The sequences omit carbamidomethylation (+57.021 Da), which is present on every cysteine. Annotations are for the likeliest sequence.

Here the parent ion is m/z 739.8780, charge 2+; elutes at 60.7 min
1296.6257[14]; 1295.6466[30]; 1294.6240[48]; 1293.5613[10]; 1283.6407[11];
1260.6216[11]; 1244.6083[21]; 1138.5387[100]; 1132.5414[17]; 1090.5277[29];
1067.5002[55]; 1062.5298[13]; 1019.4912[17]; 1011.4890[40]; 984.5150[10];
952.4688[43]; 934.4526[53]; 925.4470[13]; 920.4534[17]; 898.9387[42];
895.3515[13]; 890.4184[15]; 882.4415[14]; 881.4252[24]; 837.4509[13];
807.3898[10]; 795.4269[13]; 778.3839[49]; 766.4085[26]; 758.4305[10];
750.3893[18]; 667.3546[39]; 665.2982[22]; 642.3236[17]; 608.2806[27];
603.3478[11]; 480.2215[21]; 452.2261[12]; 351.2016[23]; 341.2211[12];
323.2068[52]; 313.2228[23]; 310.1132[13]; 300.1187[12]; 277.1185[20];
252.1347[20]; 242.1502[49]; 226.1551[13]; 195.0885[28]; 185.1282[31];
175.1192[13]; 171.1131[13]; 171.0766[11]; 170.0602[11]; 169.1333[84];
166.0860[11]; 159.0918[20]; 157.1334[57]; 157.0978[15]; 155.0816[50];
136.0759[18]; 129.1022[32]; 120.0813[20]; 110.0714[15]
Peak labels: 175.12 y1 +R; 603.35 y5; 766.41 y6 +Y; 952.47 y8 +AD; 1067.50 y9 +D; 1138.54 y10 +A; 1294.62 y12 +GV; 185.13 b2 +AI; 242.15 b3 +G; 341.22 b4 +V; 934.45 y8-H2O; 323.21 b4-H2O; 157.13 a2; 313.22 a4; 136.08 immonium Y
Peptide candidates:
1. AIGVADADYSELVR (prob. 0.99)
Modifications: none | Formula: C64H103N17O23 | Precursor error: +0.1 ppm | Bond coverage: 8 of 13 | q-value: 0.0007 | Cleavage: one end was not made by the enzyme | Residues whose order the peaks leave open: A1-I2, A7-D8, S10-V13

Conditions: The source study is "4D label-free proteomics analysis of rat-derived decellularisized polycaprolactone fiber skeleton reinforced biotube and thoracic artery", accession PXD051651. The sample material stems from Rattus norvegicus. Sample conditions: material: decellularized polycaprolactone fiber reinforced biotube. enzyme=trypsin. MS2 spectra: HCD, acquired on Orbitrap Fusion.